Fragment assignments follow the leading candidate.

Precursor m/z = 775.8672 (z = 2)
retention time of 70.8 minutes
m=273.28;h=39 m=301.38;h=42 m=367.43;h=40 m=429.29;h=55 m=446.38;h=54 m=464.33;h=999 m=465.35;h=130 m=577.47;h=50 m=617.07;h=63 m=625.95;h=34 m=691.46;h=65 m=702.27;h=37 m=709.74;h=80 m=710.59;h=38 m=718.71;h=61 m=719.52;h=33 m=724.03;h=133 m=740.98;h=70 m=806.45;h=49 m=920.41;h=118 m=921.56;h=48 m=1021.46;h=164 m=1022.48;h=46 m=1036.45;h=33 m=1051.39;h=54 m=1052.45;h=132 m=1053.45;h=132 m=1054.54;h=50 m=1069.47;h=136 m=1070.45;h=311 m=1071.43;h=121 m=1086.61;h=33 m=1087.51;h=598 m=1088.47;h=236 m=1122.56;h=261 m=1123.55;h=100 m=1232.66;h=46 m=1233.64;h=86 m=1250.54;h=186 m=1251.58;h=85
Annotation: y3 +YGK (367.43), y4 +P (464.33), y5 +I (577.47), y6 +N (691.46), y7 +D (806.45), y8 +N (920.41), y9 +T (1021.46), y10 +T (1122.56), y11 +Q (1250.54), y11^2 (625.95), b2 +NW (301.38), b3 +Q (429.29), b9 (1087.51), y4-H2O (446.38), y11-H2O (1232.66), y11-NH3 (1233.64), b9-H2O (1069.47), b9-NH3 (1070.45), a2 (273.28), y4 13C (465.35), y8 13C (921.56), y9 13C (1022.48), b9-NH3 13C (1071.43), b9 13C (1088.47), y10 13C (1123.55), y11 13C (1251.58)
Matches:
1) NWQTTNDNIPYGK (almost certain)
Modifications: none | Molecular formula: C68H99N19O23 | Theoretical neutral mass: 1549.7161 Da | Precursor mass error: +2.4 ppm | Matched intensity: 81% | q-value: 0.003 | Protein: Interference hedgehog (ihog, Q9VM64) | Residues: 510-522 | Observed mass: 1549.720 Da | Order taken from the database: N1-W2, Y11-K13

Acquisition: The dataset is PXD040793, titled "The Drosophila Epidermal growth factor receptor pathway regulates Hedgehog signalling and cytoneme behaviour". The specimen is from Drosophila melanogaster. Conditions of this sample: material: whole larvae; genotype: act-Gal4, Gal80ts > UAS-Ihog-RFP; treatment: RFP-Trap pull-down of Ihog-RFP; time: 18 h transgene expression; extract: RFP-Trap immunoprecipitate. Digest: trypsin. How were the spectra acquired? On LTQ Orbitrap Velos, using CID. Fragment masses are of low resolution, good to about 0.5 m/z.